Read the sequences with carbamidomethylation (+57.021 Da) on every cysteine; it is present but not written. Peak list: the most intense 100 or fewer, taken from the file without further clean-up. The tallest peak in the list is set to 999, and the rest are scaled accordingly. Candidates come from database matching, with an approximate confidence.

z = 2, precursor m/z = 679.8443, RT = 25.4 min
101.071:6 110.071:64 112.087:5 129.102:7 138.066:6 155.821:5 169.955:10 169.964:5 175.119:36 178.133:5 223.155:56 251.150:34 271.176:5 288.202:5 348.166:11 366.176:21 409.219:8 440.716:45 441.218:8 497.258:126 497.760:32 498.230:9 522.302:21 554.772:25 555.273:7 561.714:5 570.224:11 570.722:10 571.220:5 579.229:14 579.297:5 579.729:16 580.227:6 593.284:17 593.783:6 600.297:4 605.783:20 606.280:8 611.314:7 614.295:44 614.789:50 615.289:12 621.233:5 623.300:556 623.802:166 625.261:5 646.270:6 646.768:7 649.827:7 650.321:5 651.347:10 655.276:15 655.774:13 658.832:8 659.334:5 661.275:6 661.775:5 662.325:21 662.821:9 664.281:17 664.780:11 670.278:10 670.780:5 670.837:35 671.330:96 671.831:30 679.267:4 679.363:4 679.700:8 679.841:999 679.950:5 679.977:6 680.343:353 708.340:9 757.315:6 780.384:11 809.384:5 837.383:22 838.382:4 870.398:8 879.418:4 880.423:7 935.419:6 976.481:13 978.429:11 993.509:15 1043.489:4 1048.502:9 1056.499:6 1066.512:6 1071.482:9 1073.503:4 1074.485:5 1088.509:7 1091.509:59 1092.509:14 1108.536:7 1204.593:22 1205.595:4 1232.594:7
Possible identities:
  HIDGREESFRI | 99%
PTMs: none
Calculated monoisotopic mass: 1357.6739 Da
Mass error: +0.1 ppm
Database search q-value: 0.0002
From protein: Branched-chain alpha-ketoacid dehydrogenase kinase (BCKDK, O14874)
Fragment assignments: 110.071 -> Imm-H, 112.087 -> Imm-R-NH3, 223.155 -> a2, 251.150 -> b2, 271.176 -> y2-NH3, 288.202 -> y2, 348.166 -> b3-H2O, 366.176 -> b3, 497.258 -> y8^2, 497.760 -> y8^2+i, 522.302 -> y4, 554.772 -> y9^2, 555.273 -> y9^2+i, 579.297 -> b5, 605.783 -> b10-NH3^2, 606.280 -> b10-NH3^2+i, 611.314 -> y10^2, 614.295 -> b10^2, 651.347 -> y5, 670.837 -> prec-H2O^2, 671.330 -> prec-NH3^2, 671.831 -> prec-NH3^2+i, 679.841 -> prec^2, 680.343 -> a6, 708.340 -> b6, 780.384 -> y6, 809.384 -> a7, 837.383 -> b7, 838.382 -> b7+i, 976.481 -> y8-NH3, 993.509 -> y8, 1043.489 -> a9, 1071.482 -> b9, 1091.509 -> y9-NH3, 1092.509 -> y9-NH3+i, 1108.536 -> y9, 1204.593 -> y10-NH3, 1205.595 -> y10-NH3+i

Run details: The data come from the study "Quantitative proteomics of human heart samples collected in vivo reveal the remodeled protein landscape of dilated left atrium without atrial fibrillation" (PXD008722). The sample derives from Homo sapiens. Sample details: material: right atrium biopsy; clinical group: mitral valve regurgitation; fraction: 11. Proteins were subjected to digestion with trypsin. The spectra come from Q Exactive, and fragmentation was by HCD.